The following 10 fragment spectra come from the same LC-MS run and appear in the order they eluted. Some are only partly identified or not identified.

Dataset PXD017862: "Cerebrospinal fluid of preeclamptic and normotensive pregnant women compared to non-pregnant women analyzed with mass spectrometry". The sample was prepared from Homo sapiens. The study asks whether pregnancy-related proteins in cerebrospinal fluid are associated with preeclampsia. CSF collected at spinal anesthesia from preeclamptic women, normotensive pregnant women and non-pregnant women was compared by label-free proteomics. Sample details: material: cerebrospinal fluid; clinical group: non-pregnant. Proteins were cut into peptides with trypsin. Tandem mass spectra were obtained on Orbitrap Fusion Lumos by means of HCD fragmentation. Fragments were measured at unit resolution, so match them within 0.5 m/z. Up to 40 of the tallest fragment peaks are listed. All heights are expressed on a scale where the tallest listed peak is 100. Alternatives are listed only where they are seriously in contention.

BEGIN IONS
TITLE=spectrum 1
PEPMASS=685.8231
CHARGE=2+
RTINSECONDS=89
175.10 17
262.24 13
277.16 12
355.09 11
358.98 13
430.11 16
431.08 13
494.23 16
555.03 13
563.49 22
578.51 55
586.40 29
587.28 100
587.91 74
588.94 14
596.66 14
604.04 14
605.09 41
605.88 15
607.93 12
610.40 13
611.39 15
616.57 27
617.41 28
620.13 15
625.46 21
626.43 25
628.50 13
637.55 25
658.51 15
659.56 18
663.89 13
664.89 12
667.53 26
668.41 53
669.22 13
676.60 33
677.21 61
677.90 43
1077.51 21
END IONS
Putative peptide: HRAETQEQQ(deam)SR
Match confidence: tentative, 50%
Other candidates: HRAETQEQ(deam)QSR - doubtful, 20%; HRAETQ(deam)EQQSR - doubtful, 20%
Protein match: G-protein coupled receptor 37-like 1 (GPR37L1, O60883)
Location: 33-43
Organism: Homo sapiens
Marked peaks, taking the likeliest candidate:
| m/z | ion |
|---|---|
| 175.10 | y_1+ |
| 262.24 | y_2+ |
| 277.16 | b_2-NH3+ |
| 494.23 | b_4+ |
| 617.41 | y_10++ |
| 677.21 | p-H2O++ |
| 1077.51 | y_9+ |

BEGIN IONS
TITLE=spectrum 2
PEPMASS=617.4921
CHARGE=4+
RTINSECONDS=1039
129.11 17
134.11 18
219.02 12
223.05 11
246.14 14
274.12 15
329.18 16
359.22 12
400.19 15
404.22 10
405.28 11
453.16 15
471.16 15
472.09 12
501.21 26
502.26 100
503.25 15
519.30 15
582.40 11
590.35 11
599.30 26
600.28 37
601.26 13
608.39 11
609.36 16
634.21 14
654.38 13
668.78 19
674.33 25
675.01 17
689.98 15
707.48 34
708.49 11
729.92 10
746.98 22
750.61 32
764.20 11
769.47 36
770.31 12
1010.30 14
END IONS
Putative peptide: C(cam)GEVR(cit)NEENAC(cam)HC(cam)SEDC(cam)LAR
Match confidence: doubtful, 35%
Other candidates: C(cam)GEVRN(deam)EENAC(cam)HC(cam)SEDC(cam)LAR - doubtful, 30%; C(cam)GEVRNEEN(deam)AC(cam)HC(cam)SEDC(cam)LAR - doubtful, 25%
Protein match: Autotaxin (ENPP2, Q13822)
Location: 108-127
Organism: Homo sapiens
Marked peaks, taking the likeliest candidate:
| m/z | ion |
|---|---|
| 246.14 | y_2+ |
| 359.22 | y_3+ |
| 501.21 | y_4-H2O+ |
| 502.26 | y_4-NH3+ |
| 503.25 | y_4-NH3+ iso1 |
| 519.30 | y_4+ |
| 634.21 | y_5+ |
| 654.38 | y_10++ |
| 689.98 | y_11++ |
| 746.98 | y_12++ |
| 750.61 | y_18+++ |
| 1010.30 | y_8+ |

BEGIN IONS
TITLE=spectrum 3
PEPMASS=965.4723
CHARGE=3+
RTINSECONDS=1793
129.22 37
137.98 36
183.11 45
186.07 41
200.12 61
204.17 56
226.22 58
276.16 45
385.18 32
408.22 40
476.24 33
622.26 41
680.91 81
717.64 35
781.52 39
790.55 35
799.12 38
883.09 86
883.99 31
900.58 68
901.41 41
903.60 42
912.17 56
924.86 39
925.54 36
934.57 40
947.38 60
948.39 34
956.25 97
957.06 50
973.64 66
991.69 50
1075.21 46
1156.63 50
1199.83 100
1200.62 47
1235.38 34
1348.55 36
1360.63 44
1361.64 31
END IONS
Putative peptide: AQGPAASAEEPKPVEAPAAN(deam)SDQTVTVKE selected as M+1
Match confidence: leaning, 65%
Other candidates: AQGPAASAEEPKPVEAPAANSDQ(deam)TVTVKE selected as M+1 - doubtful, 15%
Protein match: Brain acid soluble protein 1 (BASP1, P80723)
Location: 199-227
Organism: Homo sapiens
Marked peaks, taking the likeliest candidate:
| m/z | ion |
|---|---|
| 200.12 | b_2+ |
| 276.16 | y_2+ |
| 476.24 | y_4+ |
| 680.91 | y_13++ |
| 991.69 | y_19++ |
| 1199.83 | y_23++ |
| 1235.38 | y_24++ |
| 1360.63 | y_13+ |
| 1361.64 | y_13+ iso1 |

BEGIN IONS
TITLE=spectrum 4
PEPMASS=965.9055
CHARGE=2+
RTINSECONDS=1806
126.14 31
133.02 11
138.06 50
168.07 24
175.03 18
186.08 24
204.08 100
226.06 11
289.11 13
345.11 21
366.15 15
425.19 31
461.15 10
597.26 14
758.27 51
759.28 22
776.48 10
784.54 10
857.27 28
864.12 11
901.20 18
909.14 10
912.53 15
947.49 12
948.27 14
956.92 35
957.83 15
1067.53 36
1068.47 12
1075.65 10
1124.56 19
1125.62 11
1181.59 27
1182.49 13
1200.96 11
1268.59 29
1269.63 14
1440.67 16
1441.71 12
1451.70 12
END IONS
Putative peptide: DSC(cam)QGDSGGPLVC(cam)GDHLR(cit)
Match confidence: doubtful, 25%
Marked peaks:
| m/z | ion |
|---|---|
| 175.03 | a_2+ |
| 186.08 | b_2-NH3+ |
| 289.11 | y_2+ |
| 345.11 | b_3-H2O+ |
| 758.27 | y_6+ |
| 759.28 | y_6+ iso1 |
| 857.27 | y_7+ |
| 956.92 | p-H2O++ |
| 1067.53 | y_9+ |
| 1068.47 | y_9+ iso1 |
| 1124.56 | y_10+ |
| 1125.62 | y_10+ iso1 |
| 1181.59 | y_11+ |
| 1182.49 | y_11+ iso1 |
| 1268.59 | y_12+ |
| 1269.63 | y_12+ iso1 |
| 1440.67 | y_14+ |
| 1441.71 | y_14+ iso1 |

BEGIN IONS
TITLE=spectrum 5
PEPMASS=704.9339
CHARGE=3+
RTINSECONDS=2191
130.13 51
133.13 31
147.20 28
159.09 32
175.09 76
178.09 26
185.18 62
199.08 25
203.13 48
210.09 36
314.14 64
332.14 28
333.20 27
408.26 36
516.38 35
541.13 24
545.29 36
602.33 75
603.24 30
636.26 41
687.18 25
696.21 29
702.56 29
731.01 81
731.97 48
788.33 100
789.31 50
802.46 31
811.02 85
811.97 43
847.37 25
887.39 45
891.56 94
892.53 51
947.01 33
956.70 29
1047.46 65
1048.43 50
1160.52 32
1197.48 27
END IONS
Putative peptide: DSEC(cam)C(cam)GDQ(deam)LC(cam)VWGHC(cam)TK
Match confidence: fairly confident, 90%
Molecular formula: C83H125N25O32S4
Cleavages seen: 11 of 16
Protein match: Dickkopf-related protein 3 (DKK3, Q9UBP4)
Location: 181-197
Organism: Homo sapiens
Marked peaks:
| m/z | ion |
|---|---|
| 147.20 | y_1+ |
| 159.09 | immonium W |
| 175.09 | a_2+ |
| 203.13 | b_2+ |
| 314.14 | b_3-H2O+ |
| 332.14 | b_3+ |
| 408.26 | y_3+ |
| 545.29 | y_4+ |
| 602.33 | y_5+ |
| 603.24 | y_5+ iso1 |
| 702.56 | y_11++ |
| 788.33 | y_6+ |
| 789.31 | y_6+ iso1 |
| 887.39 | y_7+ |
| 891.56 | y_14++ |
| 1047.46 | y_8+ |
| 1048.43 | y_8+ iso1 |
| 1160.52 | y_9+ |

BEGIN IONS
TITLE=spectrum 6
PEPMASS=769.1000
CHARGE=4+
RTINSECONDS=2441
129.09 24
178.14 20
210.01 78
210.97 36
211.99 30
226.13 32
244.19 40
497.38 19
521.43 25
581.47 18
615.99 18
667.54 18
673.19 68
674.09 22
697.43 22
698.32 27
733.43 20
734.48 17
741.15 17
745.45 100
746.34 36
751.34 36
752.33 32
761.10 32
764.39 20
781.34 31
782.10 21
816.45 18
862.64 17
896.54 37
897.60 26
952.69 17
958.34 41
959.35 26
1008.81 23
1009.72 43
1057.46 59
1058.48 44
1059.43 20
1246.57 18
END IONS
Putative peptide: KLYDYC(cam)DVPQC(cam)AAPSFDC(cam)GKPQ(deam)VEPK
Match confidence: leaning, 65%
Marked peaks:
| m/z | ion |
|---|---|
| 129.09 | y_1-H2O+ |
| 226.13 | y_2-H2O+ |
| 244.19 | y_2+ |
| 497.38 | y_13+++ |
| 673.19 | y_18+++ |
| 698.32 | y_6+ |
| 745.45 | y_13++ |
| 781.34 | y_14++ |
| 816.45 | y_15++ |
| 896.54 | y_16++ |
| 958.34 | b_7+ or b_16++ |
| 1008.81 | y_18++ |
| 1057.46 | b_8+ |

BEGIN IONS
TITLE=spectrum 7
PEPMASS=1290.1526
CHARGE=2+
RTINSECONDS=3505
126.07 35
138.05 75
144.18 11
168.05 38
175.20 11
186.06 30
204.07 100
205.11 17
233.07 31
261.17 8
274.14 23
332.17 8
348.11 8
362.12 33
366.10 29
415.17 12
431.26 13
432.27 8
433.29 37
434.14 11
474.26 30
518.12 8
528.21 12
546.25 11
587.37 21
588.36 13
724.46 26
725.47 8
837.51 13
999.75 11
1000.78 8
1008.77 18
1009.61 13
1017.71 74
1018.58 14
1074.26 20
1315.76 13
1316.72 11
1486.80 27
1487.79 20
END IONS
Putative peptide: TMQ(deam)ALPYSTVGNSNNYLHLSVLR
Match confidence: confident, 98%
Molecular formula: C113H179N31O36S
Cleavages seen: 11 of 22
Protein match: Complement C3 (C3, P01024)
Location: 440-462
Organism: Homo sapiens
Marked peaks:
| m/z | ion |
|---|---|
| 175.20 | y_1+ |
| 233.07 | b_2+ |
| 362.12 | b_3+ |
| 415.17 | b_4-H2O+ |
| 433.29 | b_4+ |
| 434.14 | b_4+ iso1 |
| 474.26 | y_4+ |
| 528.21 | b_5-H2O+ |
| 546.25 | b_5+ |
| 587.37 | y_5+ |
| 724.46 | y_6+ |
| 725.47 | y_6+ iso1 |
| 837.51 | y_7+ |
| 1017.71 | y_18++ |
| 1074.26 | y_19++ |
| 1315.76 | y_11+ |
| 1316.72 | y_11+ iso1 |
| 1486.80 | y_13+ |
| 1487.79 | y_13+ iso1 |

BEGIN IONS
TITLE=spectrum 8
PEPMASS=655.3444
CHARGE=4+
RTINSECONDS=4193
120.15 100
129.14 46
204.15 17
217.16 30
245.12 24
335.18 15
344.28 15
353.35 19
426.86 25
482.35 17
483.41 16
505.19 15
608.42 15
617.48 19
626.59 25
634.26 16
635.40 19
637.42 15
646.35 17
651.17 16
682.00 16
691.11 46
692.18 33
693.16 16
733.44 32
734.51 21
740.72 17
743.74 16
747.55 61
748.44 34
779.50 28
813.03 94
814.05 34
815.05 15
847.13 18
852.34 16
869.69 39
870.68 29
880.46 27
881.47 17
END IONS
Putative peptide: FNKPFVFLMIEQN(deam)TKSPLFMGK selected as M+1
Match confidence: fairly confident, 85%
Molecular formula: C124H189N27O31S2
Cleavages seen: 12 of 21
Protein match: Alpha-1-antitrypsin (SERPINA1, P01009)
Location: 390-411
Organism: Homo sapiens
Marked peaks:
| m/z | ion |
|---|---|
| 120.15 | immonium F |
| 129.14 | y_1-H2O+ |
| 204.15 | y_2+ |
| 245.12 | b_2-NH3+ |
| 335.18 | y_3+ |
| 482.35 | y_4+ |
| 626.59 | y_11++ |
| 634.26 | b_5+ |
| 682.00 | y_12-H2O++ |
| 691.11 | y_12++ |
| 733.44 | b_6+ |
| 743.74 | y_19+++ |
| 747.55 | y_13++ |
| 779.50 | y_7+ |
| 813.03 | y_14++ |
| 847.13 | b_14-H2O++ |
| 869.69 | y_15++ |
| 880.46 | b_7+ |
| 881.47 | b_7+ iso1 |

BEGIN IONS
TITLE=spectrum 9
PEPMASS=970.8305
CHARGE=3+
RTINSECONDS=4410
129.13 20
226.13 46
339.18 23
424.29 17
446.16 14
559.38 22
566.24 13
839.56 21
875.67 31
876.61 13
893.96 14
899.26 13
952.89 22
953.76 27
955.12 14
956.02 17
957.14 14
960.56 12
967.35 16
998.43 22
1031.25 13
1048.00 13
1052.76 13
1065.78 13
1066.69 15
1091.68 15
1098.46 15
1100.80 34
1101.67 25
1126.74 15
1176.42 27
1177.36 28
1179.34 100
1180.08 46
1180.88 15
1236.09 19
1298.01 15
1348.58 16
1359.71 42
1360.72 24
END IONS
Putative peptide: QSPQLPQ(deam)AFYPVGHPVDVSFGDLLAAR
Match confidence: tentative, 45%
Marked peaks:
| m/z | ion |
|---|---|
| 424.29 | b_4-NH3+ |
| 875.67 | y_17++ |
| 899.26 | y_25+++ |
| 998.43 | b_9+ |
| 1098.46 | b_20++ |
| 1179.34 | y_22++ |
| 1236.09 | y_23++ |
| 1298.01 | b_24++ |
| 1348.58 | y_25++ |
| 1359.71 | y_13+ |
| 1360.72 | y_13+ iso1 |

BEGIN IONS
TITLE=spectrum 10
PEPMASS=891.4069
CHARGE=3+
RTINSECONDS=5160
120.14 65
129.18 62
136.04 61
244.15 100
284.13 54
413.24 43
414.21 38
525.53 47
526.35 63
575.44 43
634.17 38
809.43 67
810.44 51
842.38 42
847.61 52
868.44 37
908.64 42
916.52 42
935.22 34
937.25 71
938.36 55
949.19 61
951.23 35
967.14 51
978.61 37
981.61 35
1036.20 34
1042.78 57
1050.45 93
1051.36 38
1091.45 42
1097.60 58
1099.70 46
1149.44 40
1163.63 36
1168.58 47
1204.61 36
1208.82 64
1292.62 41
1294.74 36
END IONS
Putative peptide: none found